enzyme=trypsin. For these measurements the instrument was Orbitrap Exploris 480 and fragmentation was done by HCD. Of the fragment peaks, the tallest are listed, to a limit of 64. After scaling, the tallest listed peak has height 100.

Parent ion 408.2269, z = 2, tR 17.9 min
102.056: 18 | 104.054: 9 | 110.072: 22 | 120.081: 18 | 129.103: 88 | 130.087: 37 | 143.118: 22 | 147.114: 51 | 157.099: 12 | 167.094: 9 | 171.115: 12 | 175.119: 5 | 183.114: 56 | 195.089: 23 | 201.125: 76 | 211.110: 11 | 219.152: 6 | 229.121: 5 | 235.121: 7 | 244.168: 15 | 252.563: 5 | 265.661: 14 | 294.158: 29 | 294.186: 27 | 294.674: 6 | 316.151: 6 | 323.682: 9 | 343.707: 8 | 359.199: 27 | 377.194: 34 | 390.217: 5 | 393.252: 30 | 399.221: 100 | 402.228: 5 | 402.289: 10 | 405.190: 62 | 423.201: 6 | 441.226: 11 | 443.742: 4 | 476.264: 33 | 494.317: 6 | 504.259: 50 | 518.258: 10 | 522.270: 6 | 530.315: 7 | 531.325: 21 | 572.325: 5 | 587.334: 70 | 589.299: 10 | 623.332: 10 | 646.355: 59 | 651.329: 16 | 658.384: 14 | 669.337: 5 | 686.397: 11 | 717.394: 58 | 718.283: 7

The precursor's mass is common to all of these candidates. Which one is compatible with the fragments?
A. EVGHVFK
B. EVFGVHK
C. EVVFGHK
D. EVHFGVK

(A)

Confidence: 99%
Annotation: 399.22: p-H2O(2+) | 129.10: y1-H2O | 201.13: a2 | 587.33: y5 | 405.19: b4-H2O | 147.11: y1 | 504.26: b5-H2O | 130.09: y1-NH3 | 393.25: y3 | 294.16: int VGH | 294.19: y2 | 195.09: int GH | 110.07: imm(H) | 102.06: a1 | 120.08: imm(F) | 651.33: b6-H2O | 265.66: y4(2+) | 157.10: int VG | 686.40: y6 | 441.23: int GHVF | 211.11: b2-H2O | 167.09: int GH-CO | 343.71: y6(2+) | 530.32: y4 | 522.27: b5 | 423.20: b4 | 229.12: b2 | 669.34: b6